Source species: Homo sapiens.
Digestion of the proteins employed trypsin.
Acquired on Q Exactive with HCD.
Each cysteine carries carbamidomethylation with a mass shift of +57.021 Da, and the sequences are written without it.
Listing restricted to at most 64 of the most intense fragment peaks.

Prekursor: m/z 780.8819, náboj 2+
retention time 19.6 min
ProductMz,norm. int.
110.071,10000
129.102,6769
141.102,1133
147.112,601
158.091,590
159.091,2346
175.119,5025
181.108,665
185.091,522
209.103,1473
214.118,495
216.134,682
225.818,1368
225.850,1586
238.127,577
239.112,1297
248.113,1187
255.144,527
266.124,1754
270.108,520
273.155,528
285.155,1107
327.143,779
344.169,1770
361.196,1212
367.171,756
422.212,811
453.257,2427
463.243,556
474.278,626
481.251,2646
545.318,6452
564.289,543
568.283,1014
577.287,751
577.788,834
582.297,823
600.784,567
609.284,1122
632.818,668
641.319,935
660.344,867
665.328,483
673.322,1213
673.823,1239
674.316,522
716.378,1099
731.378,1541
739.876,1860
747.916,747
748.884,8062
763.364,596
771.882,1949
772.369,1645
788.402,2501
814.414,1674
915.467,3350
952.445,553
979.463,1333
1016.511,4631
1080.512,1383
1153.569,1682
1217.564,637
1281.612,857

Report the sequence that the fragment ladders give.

Converting the precursor at m/z 780.8819 (2+) to neutral mass gives 1559.749 Da.

y series, C-terminal residue first, counted from water plus a proton (19.018):
y1 175.119: +156.101 = R
y2 361.196: +186.077 = W
y3 474.278: +113.082 = L/I
y4 545.318: +71.040 = A
y5 660.344: +115.026 = D
y6 731.378: +71.034 = A
y8 979.463: +248.085 = a gap, perhaps M(+15.99) + T
y9 1080.512: +101.049 = T
y10 1217.564: +137.052 = H
Last y ion to whole peptide (MH+): 343.19 = a stretch that the mass alone does not identify

Stepping through the b ions from the N-terminus, beginning from a proton (1.007):
b2 216.134: +215.127 = a gap, perhaps K + S
b3 273.155: +57.021 = G
b5 481.251: +208.096 = a gap, perhaps A + H
b6 582.297: +101.046 = T

From b 273.155, y 1217.564 and the neutral mass: 71.04 = A

The steps fix [215.127 Da]GAHT[248.085 Da]ADALWR, where a mass stands for residues that they leave open. L = Leu or Ile.

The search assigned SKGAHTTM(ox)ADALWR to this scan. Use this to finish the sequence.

The gap of 215.127 is SK, calculated 215.127.
The gap of 248.085 is TM(ox), calculated 248.083.
Calculated mass 1559.751 Da; observed 1559.749 Da.

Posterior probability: 99%
Peak assignments: {"H immonium": 110.071, "y1-17": 158.091, "W immonium": 159.091, "y1": 175.119, "int AH-28": 181.108, "int AH": 209.103, "b2": 216.134, "int HT": 239.112, "b3-18": 255.144, "int GAH": 266.124, "b3": 273.155, "y2-17": 344.169, "y2": 361.196, "int GAHT": 367.171, "a5": 453.257, "b5-18": 463.243, "y3": 474.278, "b5": 481.251, "y4": 545.318, "b6-18": 564.289, "y10-64^2": 577.287, "y10-64^2 isotope": 577.788, "b6": 582.297, "b12^2": 600.784, "y10^2": 609.284, "y12-64^2": 641.319, "y5": 660.344, "b7-18": 665.328, "y12^2": 673.322, "y12^2 isotope": 673.823, "y6": 731.378, "p-64^2": 748.884, "p-18^2": 771.882, "p-17^2": 772.369, "y7-64": 814.414, "y8-64": 915.467, "b10-64": 952.445, "y8": 979.463, "y9-64": 1016.511, "y9": 1080.512, "y10-64": 1153.569, "y10": 1217.564}